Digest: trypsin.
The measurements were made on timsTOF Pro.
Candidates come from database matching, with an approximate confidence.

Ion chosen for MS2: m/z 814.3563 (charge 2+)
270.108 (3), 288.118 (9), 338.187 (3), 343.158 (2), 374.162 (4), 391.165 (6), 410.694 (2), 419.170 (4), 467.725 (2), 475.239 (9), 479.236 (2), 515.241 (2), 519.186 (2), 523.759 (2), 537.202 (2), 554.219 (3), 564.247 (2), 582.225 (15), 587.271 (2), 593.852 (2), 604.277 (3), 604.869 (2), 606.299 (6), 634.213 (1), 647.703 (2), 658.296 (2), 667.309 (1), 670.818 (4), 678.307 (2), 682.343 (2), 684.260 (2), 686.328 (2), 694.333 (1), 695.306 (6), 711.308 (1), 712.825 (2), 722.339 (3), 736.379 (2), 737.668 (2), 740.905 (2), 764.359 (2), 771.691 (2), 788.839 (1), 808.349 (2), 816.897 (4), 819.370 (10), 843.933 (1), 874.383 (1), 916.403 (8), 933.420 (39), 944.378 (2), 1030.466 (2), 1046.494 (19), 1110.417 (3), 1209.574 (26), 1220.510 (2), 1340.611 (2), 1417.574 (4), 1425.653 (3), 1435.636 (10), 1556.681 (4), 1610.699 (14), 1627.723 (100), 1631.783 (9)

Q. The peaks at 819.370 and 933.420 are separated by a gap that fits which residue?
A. Here the gap is 114.050, a match for asparagine (N) with its residue mass of 114.043.

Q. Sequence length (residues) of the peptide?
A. The peptide is 13 residues long.

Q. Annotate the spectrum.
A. y2 at 338.187, y3 at 475.239, y4 at 604.277, y6 at 819.370, y7 at 933.420, y8 at 1046.494, y8²⁺ at 523.759, y9 at 1209.574, y10 at 1340.611, y10²⁺ at 670.818, y12 at 1556.681, b3 at 288.118, b5 at 582.225, b6 at 695.306, y7-NH3 at 916.403, y8-NH3²⁺ at 515.241, y11-NH3²⁺ at 712.825, b3-H2O at 270.108, a6 at 667.309, p at 1627.723

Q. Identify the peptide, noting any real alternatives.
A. ADTMYINTNEHYR (very high)

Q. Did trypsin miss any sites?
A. None.